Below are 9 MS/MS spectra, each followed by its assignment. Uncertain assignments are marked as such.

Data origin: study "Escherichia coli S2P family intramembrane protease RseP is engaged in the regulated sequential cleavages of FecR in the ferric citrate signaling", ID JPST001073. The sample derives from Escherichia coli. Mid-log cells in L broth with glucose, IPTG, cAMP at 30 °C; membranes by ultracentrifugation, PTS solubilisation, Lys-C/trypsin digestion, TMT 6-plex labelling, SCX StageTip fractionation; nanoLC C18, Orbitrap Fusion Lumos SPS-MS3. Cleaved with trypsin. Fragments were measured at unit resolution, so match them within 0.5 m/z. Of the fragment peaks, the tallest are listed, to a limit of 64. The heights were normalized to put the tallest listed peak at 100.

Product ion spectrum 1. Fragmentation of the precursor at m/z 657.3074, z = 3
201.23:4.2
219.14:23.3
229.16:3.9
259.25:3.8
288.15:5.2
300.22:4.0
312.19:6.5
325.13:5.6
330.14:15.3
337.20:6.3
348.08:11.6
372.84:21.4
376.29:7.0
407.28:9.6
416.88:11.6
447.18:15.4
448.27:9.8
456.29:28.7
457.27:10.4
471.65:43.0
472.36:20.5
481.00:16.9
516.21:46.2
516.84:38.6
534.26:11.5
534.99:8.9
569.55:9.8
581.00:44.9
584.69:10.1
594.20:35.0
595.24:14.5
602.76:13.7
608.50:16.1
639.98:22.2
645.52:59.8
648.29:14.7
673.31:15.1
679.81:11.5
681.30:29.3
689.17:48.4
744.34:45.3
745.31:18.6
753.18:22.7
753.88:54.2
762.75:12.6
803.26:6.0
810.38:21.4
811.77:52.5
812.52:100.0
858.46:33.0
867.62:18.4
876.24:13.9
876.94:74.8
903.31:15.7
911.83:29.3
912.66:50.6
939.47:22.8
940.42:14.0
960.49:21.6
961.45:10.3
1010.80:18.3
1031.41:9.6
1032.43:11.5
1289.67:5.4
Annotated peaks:
219.14 → y2 +AE
348.08 → y3 +E
447.18 → y4 +V
594.20 → y5 +F
681.30 → y6 +S
810.38 → y7 +E
939.47 → y8 +E
673.31 → b4
337.20 → b4^2+
744.34 → b5 +A
372.84 → b5^2+
960.49 → b7 +SQ[Deamidated]
1031.41 → b8 +A
516.21 → b8^2+
581.00 → b9^2+ +E
1289.67 → b10 +E
645.52 → b10^2+
689.17 → b11^2+ +S
762.75 → b12^2+ +F
811.77 → b13^2+ +V
911.83 → b15^2+ +EA
201.23 → y2-H2O
330.14 → y3-H2O
679.81 → b11-H2O^2+
867.62 → b14-H2O^2+
595.24 → y5 13C
745.31 → b5 13C
940.42 → y8 13C
961.45 → b7 13C
Interpretation: [TMT6plex]-SQDLASQ[Deamidated]AEESFVEAE [90%]
Mods: a TMT 6/10/11-plex tag on the N-terminus and deamidation on Q7 | Error: +0.0 ppm | Cleavages seen: 11 of 15 | Protein: Small ribosomal subunit protein uS2 (rpsB, P0A7V2) | Taxon: Escherichia coli

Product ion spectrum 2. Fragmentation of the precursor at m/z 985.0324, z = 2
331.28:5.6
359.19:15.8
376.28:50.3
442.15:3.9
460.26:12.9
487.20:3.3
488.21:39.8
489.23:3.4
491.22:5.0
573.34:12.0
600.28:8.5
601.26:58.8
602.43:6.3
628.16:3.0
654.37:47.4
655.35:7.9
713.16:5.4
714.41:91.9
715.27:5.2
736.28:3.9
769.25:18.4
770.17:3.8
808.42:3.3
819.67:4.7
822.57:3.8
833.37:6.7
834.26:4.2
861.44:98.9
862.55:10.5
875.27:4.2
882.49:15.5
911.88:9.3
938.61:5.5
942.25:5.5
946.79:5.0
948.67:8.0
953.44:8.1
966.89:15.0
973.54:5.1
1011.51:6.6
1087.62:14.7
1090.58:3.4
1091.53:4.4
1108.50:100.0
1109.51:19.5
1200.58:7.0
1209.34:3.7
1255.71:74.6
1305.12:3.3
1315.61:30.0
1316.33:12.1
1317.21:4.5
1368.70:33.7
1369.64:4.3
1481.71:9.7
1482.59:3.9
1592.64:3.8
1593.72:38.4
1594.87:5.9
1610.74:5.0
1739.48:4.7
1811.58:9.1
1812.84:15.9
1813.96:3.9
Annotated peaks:
376.28 → y1 +K[TMT6plex]
491.22 → y2 +D
654.37 → y3 +Y
769.25 → y4 +D
882.49 → y5 +I
1011.51 → y6 +E
1108.50 → y7 +P
1255.71 → y8 +F
1368.70 → y9 +I
1481.71 → y10 +I
1610.74 → y11 +Q[Deamidated]
359.19 → b1 +[TMT6plex]-E
488.21 → b2 +Q[Deamidated]
601.26 → b3 +I
714.41 → b4 +I
861.44 → b5 +F
1087.62 → b7 +PE
1200.58 → b8 +I
1315.61 → b9 +D
1593.72 → b11 +YD
1090.58 → y7-H2O
1091.53 → y7-NH3
331.28 → a1
460.26 → a2
573.34 → a3
833.37 → a5
489.23 → b2 13C
602.43 → b3 13C
655.35 → y3 13C
715.27 → b4 13C
770.17 → y4 13C
862.55 → b5 13C
1109.51 → y7 13C
1369.64 → y9 13C
1482.59 → y10 13C
1594.87 → b11 13C
Interpretation: [TMT6plex]-EQ[Deamidated]IIFPEIDYDK[TMT6plex] [99%]
Mods: a TMT 6/10/11-plex tag on the N-terminus, deamidation on Q2 and a TMT 6/10/11-plex tag on K12 | Error: +0.2 ppm | Cleavages seen: 11 of 11 | Protein: Large ribosomal subunit protein uL5 (rplE, P62401) | Taxon: Escherichia coli

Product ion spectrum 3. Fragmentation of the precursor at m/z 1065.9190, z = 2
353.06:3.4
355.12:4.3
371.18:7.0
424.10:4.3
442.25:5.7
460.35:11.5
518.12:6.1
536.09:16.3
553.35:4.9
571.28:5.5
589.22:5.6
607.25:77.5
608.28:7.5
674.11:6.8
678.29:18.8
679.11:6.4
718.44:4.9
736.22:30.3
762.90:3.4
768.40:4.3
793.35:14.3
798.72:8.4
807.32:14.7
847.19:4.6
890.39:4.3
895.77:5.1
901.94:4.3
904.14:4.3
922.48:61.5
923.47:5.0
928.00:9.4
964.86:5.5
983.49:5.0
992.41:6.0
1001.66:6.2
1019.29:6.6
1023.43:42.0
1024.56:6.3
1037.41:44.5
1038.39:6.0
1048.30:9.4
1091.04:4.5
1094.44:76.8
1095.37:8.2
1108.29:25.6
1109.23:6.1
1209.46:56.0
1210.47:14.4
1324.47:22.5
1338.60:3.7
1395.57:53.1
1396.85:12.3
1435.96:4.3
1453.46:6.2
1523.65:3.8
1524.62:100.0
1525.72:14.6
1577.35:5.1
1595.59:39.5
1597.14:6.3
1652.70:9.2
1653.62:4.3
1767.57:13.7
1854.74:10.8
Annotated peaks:
536.09 → y5
736.22 → y7 +EA
807.32 → y8 +A
1037.41 → y10 +DD
1108.29 → y11 +A
1209.46 → y12 +T
1338.60 → y13 +E
1453.46 → y14 +N[Deamidated]
460.35 → b2 +[TMT6plex]-DD
678.29 → b4 +FA
793.35 → b5 +N[Deamidated]
922.48 → b6 +E
1023.43 → b7 +T
1094.44 → b8 +A
1324.47 → b10 +DD
1395.57 → b11 +A
1595.59 → b13 +EA
1652.70 → b14 +G
1767.57 → b15 +D
1854.74 → b16 +S
518.12 → y5-H2O
1019.29 → y10-H2O
442.25 → b2-H2O
607.25 → y6 or b3
1524.62 → y15 or b12
679.11 → b4 13C
923.47 → b6 13C
1024.56 → b7 13C
1038.39 → y10 13C
1095.37 → b8 13C
1109.23 → y11 13C
1210.47 → y12 13C
Interpretation: [TMT6plex]-DDFAN[Deamidated]ETADDAEAGDSEE [75%] / something else [25%]

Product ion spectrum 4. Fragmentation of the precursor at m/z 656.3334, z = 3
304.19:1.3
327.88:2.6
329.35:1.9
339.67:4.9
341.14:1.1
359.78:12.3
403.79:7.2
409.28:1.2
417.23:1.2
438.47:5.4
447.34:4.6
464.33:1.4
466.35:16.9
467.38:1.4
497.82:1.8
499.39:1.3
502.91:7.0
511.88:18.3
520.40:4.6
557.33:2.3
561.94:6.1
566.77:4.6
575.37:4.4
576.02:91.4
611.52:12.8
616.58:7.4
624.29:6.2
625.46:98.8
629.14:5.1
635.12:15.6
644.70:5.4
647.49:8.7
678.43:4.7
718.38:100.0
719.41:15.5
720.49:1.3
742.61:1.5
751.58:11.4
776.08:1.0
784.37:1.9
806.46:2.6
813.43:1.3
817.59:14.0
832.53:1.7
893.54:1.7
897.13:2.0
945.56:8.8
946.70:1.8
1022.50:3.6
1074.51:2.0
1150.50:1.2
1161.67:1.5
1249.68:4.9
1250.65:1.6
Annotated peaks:
718.38 → y6
359.78 → y6^2+
817.59 → y7 +V
945.56 → y8 +Q
751.58 → y13^2+
466.35 → b2 +[TMT6plex]-VH
678.43 → b4 +PD
339.67 → b4^2+
806.46 → b5 +Q
403.79 → b5^2+
893.54 → b6 +S
447.34 → b6^2+
1022.50 → b7 +E
511.88 → b7^2+
576.02 → b8^2+ +Q
1249.68 → b9 +V
625.46 → b9^2+
502.91 → b7-H2O^2+
566.77 → b8-H2O^2+
616.58 → b9-H2O^2+
467.38 → b2 13C
719.41 → y6 13C
946.70 → y8 13C
1250.65 → b9 13C
Interpretation: [TMT6plex]-VHPDQSEQVPGM[Oxidation]IER [75%] / [TMT6plex]-VHPDQSEQVP[Oxidation]GMIER [25%]
Same sequence; the site is what is uncertain.
Protein: Small ribosomal subunit protein bS6 (rpsF, P0A4D1) | Taxon: Escherichia coli

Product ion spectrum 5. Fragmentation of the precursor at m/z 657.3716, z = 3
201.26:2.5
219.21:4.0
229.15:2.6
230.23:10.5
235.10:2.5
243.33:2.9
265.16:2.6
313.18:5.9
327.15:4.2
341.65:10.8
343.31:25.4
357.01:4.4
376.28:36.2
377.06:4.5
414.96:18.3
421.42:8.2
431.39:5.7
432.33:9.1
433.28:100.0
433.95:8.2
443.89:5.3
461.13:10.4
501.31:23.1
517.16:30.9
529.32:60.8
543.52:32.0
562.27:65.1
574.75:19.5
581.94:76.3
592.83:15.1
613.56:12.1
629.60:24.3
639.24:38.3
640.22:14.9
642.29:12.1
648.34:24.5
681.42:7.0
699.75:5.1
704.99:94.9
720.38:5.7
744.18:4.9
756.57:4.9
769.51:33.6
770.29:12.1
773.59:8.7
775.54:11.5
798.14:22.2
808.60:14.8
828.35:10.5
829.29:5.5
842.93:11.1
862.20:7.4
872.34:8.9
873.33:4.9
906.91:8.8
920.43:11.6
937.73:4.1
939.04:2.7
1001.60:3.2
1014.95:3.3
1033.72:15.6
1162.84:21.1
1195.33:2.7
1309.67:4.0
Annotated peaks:
376.28 → y1 +K[TMT6plex]
433.28 → y2 +G
562.27 → y3 +E
808.60 → y5 +FV
937.73 → y6 +E
720.38 → y12^2+
343.31 → b1 +[TMT6plex]-I
773.59 → b7
920.43 → b8 +F
461.13 → b8^2+
1033.72 → b9 +L
1162.84 → b10 +E
581.94 → b10^2+
1309.67 → b11 +F
704.99 → b12^2+ +V
769.51 → b13^2+ +E
798.14 → b14^2+ +G
Interpretation: [TMT6plex]-ISTGGGAFLEFVEGK[TMT6plex] [99%]
Mods: a TMT 6/10/11-plex tag on the N-terminus and a TMT 6/10/11-plex tag on K15 | Error: +0.2 ppm | Cleavages seen: 10 of 14 | Protein: Phosphoglycerate kinase (pgk, Q8XD03) | Taxon: Escherichia coli

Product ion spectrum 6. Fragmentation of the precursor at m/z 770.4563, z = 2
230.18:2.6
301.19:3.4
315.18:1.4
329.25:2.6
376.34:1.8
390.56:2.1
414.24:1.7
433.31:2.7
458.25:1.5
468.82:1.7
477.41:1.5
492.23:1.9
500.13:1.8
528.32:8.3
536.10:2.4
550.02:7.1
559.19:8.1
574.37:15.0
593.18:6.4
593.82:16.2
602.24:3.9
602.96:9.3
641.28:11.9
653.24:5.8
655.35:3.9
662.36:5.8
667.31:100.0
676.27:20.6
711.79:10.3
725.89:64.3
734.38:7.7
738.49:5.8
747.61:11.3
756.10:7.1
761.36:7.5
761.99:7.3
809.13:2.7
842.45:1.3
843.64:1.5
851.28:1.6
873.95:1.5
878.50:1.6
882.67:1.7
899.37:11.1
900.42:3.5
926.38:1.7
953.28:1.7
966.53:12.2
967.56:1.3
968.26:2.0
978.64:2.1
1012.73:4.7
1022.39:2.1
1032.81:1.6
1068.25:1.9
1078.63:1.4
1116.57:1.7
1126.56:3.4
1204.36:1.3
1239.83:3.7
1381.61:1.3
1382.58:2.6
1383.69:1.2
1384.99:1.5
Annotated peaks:
574.37 → y5
899.37 → y8 +PLD
1126.56 → y10 +NI
1239.83 → y11 +L
301.19 → b1 +[TMT6plex]-A
528.32 → b3 +LN
641.28 → b4 +I
738.49 → b5 +P
966.53 → b7 +LD
761.36 → precursor-H2O^2+
900.42 → y8 13C
967.56 → b7 13C
Interpretation: [TMT6plex]-ALNIPLDQLSAR [99%]
Mods: a TMT 6/10/11-plex tag on the N-terminus | Error: -0.2 ppm | Cleavages seen: 6 of 11 | Protein: Peptidoglycan D,D-transpeptidase FtsI (ftsI, P0AD69) | Taxon: Escherichia coli

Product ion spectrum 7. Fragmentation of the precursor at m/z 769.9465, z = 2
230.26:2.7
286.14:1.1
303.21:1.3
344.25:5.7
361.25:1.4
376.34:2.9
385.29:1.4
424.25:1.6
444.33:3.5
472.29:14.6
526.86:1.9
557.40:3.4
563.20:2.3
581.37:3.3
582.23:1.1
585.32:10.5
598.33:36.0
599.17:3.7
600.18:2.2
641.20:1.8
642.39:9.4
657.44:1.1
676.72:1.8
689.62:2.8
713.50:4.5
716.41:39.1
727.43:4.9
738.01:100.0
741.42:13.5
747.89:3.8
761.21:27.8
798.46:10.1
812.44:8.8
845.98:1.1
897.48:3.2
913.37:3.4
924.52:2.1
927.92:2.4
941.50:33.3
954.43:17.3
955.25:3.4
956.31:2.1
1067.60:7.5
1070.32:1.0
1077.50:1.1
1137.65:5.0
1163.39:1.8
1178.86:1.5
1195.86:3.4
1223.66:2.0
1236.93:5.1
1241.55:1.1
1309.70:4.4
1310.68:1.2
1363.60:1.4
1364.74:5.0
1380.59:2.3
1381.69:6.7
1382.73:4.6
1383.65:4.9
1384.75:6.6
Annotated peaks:
303.21 → y2 +QR
598.33 → y5 +PVV
727.43 → y6 +E
798.46 → y7 +A
897.48 → y8 +V
954.43 → y9 +G
1067.60 → y10 +L
344.25 → b1 +[TMT6plex]-N
472.29 → b2 +Q
585.32 → b3 +L
642.39 → b4 +G
741.42 → b5 +V
812.44 → b6 +A
941.50 → b7 +E
1137.65 → b9 +PV
1364.74 → b11 +VQ
581.37 → y5-NH3
924.52 → b7-NH3
444.33 → a2
557.40 → a3
713.50 → a5
761.21 → precursor-H2O^2+
582.23 → y5-NH3 13C
599.17 → y5 13C
955.25 → y9 13C
Interpretation: [TMT6plex]-NQLGVAEPVVQR [99%]
Mods: a TMT 6/10/11-plex tag on the N-terminus | Error: +0.3 ppm | Cleavages seen: 10 of 11 | Protein: Protein translocase subunit SecD (secD, P0AG91) | Taxon: Escherichia coli

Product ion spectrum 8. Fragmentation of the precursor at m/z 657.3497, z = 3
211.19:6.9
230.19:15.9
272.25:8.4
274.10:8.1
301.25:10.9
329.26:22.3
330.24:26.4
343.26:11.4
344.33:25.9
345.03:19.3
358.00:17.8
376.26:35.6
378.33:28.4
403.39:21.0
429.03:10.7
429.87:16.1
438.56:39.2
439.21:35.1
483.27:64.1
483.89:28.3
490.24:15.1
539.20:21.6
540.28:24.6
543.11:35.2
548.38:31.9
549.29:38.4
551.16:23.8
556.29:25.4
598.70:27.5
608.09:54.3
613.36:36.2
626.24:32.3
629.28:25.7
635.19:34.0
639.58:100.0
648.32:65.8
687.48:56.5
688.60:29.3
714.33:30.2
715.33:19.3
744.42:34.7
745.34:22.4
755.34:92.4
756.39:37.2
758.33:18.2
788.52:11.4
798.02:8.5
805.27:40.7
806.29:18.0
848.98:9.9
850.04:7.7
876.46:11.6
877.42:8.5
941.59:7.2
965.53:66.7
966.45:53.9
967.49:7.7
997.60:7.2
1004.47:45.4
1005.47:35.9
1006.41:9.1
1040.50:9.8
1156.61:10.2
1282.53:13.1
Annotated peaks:
755.34 → y7
378.33 → y7^2+
965.53 → y9 +PL
483.27 → y9^2+
343.26 → b1 +[TMT6plex]-I
490.24 → b2 +M[Oxidation]
805.27 → b5 +ADE
403.39 → b5^2+
876.46 → b6 +A
1004.47 → b7 +Q
551.16 → b8^2+ +P
608.09 → b9^2+ +L
714.33 → b11^2+ +PD
272.25 → y2 or y5^2+
756.39 → y7 13C
806.29 → b5 13C
1005.47 → b7 13C
Interpretation: [TMT6plex]-IM[Oxidation]ADEAQPLPDSALPR selected as M+1 [99%]
Mods: a TMT 6/10/11-plex tag on the N-terminus and oxidation on M2 | Cleavages seen: 8 of 15 | Protein: Penicillin-binding protein 1C (pbpC, P76577) | Taxon: Escherichia coli

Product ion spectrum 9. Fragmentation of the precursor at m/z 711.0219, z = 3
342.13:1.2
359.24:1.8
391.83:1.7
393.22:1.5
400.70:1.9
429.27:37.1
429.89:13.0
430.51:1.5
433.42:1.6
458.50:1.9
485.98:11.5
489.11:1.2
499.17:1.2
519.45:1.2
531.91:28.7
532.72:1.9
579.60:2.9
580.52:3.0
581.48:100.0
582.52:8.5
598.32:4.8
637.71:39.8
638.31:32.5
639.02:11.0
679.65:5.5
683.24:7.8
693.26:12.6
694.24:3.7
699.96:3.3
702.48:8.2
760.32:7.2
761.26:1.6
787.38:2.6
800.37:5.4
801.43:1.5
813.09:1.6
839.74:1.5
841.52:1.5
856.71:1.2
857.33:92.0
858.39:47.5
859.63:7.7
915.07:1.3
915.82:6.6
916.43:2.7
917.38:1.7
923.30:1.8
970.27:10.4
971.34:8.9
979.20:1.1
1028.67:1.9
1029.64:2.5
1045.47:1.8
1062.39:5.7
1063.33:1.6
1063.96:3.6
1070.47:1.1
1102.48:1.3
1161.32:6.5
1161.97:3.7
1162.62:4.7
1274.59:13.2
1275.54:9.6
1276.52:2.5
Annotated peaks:
760.32 → y7
857.33 → y8 +P
429.27 → y8^2+
485.98 → y9^2+ +I
800.37 → b6
1062.39 → b8 +DF
531.91 → b8^2+
581.48 → b9^2+ +V
1274.59 → b10 +I
637.71 → b10^2+
683.24 → b5-H2O
761.26 → y7 13C
801.43 → b6 13C
858.39 → y8 13C
1063.33 → b8 13C
1275.54 → b10 13C
Interpretation: [TMT6plex]-SDPDGVDFVIPGNDDAIR [90%]
Mods: a TMT 6/10/11-plex tag on the N-terminus | Error: +0.3 ppm | Cleavages seen: 5 of 17 | Protein: Small ribosomal subunit protein uS2 (rpsB, P0A7V2) | Taxon: Escherichia coli